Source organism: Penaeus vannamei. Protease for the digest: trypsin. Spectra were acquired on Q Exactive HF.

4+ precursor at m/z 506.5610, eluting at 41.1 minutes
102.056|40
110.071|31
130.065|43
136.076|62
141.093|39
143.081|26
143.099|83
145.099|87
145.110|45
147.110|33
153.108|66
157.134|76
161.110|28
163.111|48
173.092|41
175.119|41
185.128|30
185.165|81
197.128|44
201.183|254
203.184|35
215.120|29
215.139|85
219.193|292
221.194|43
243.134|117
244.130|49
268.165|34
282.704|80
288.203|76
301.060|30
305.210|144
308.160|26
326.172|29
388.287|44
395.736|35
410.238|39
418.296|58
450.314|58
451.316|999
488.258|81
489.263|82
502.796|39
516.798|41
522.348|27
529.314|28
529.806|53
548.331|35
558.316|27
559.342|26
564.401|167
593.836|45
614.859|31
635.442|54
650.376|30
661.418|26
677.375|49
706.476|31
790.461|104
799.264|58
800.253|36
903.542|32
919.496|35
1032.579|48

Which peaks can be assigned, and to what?
y1 at 451.32, y2 at 564.40, y2^2 at 282.70, y3 at 635.44, y4 at 706.48, b2 at 243.13, b4 at 790.46, b4^2 at 395.74, b5 at 903.54, b6 at 1032.58, b6^2 at 516.80, b8-18^2 at 614.86, b9-18^2 at 650.38, a2 at 215.14, internal TAA at 244.13, internal DK[+304.2054]L at 661.42, internal EDK[+304.2054] at 677.38, Imm-E at 102.06, cleaved tag at 305.21

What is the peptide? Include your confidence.
LEDK[+304.2054]LELTAAAIK[+304.2054] (very high, 99%)